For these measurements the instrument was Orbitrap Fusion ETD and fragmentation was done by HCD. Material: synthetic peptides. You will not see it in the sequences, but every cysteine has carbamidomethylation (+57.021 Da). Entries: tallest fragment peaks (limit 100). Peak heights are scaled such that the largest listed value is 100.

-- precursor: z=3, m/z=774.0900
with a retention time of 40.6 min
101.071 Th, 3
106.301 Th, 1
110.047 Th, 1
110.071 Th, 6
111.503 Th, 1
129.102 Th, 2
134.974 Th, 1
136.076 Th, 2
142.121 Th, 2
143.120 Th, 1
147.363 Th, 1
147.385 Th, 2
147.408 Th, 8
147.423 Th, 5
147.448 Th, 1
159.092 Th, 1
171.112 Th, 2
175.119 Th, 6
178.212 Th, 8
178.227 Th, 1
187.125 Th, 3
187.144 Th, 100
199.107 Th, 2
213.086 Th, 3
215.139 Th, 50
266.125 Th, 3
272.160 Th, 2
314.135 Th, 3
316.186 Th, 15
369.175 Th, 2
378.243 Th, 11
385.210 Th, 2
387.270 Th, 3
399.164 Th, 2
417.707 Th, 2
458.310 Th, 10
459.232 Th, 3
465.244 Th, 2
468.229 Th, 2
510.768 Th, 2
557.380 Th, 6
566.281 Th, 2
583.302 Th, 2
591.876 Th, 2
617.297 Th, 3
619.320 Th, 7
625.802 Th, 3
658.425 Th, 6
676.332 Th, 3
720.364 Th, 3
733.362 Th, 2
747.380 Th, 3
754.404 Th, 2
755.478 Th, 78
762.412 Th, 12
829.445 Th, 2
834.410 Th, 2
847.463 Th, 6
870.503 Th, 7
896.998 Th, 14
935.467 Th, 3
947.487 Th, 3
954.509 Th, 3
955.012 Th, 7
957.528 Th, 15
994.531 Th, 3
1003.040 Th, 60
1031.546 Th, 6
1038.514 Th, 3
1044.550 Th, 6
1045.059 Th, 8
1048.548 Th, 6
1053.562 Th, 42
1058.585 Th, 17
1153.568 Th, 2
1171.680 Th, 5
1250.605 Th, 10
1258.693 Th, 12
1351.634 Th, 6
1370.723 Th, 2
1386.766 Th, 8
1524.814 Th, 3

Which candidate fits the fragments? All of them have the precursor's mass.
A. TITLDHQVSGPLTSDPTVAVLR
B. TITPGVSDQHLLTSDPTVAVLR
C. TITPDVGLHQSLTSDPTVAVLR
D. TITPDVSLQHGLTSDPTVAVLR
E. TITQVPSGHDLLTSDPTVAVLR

C, sequence TITPDVGLHQSLTSDPTVAVLR.

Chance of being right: 99%
Peak assignments:
* 101.071 = Q immonium
* 110.071 = H immonium
* 143.120 = internal GL-CO
* 171.112 = internal GL
* 175.119 = y(1)
* 187.144 = a(2)
* 199.107 = internal TP
* 213.086 = internal PD
* 215.139 = b(2)
* 266.125 = internal HQ
* 272.160 = internal TVA
* 314.135 = internal TPD
* 316.186 = b(3)
* 369.175 = internal PDVG
* 378.243 = y(7)(2+)
* 385.210 = internal DVGL
* 387.270 = y(3)
* 458.310 = y(4)
* 557.380 = y(5)
* 619.320 = internal PDVGLH
* 658.425 = y(6)
* 755.478 = y(7)
* 762.412 = y(14)(2+)
* 847.463 = y(16)(2+)
* 870.503 = y(8)
* 896.998 = y(17)(2+)
* 954.509 = y(18)(2+)
* 955.012 = y(18)(2+) iso1
* 957.528 = y(9)
* 994.531 = y(19)-NH3(2+)
* 1003.040 = y(19)(2+)
* 1044.550 = b(10)-H2O
* 1045.059 = y(20)-NH3(2+)
* 1053.562 = y(20)(2+)
* 1058.585 = y(10)
* 1171.680 = y(11)
* 1258.693 = y(12)
* 1386.766 = y(13)